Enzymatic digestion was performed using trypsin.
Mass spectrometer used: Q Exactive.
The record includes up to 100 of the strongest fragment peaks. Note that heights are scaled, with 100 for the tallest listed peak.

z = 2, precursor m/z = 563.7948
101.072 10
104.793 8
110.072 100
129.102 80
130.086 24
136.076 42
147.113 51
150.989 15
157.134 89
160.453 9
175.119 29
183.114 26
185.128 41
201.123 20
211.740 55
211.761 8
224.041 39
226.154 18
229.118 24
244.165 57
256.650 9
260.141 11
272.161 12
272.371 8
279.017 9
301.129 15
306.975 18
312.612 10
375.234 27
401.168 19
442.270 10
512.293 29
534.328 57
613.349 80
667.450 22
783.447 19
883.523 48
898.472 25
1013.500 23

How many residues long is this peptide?
A total of 10 residues.

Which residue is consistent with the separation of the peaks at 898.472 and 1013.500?
Gap 115.028: aspartate (D), residue mass 115.027.

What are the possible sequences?
LDDGITHVTR 99%

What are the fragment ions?
175.119 -> y1, 375.234 -> y3, 512.293 -> y4, 613.349 -> y5, 783.447 -> y7, 898.472 -> y8, 1013.500 -> y9, 229.118 -> b2, 401.168 -> b4, 201.123 -> a2, 272.161 -> internal GIT, 110.072 -> immonium H

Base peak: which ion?
The ion at m/z 110.072 is immonium H, corresponding to the immonium ion of histidine.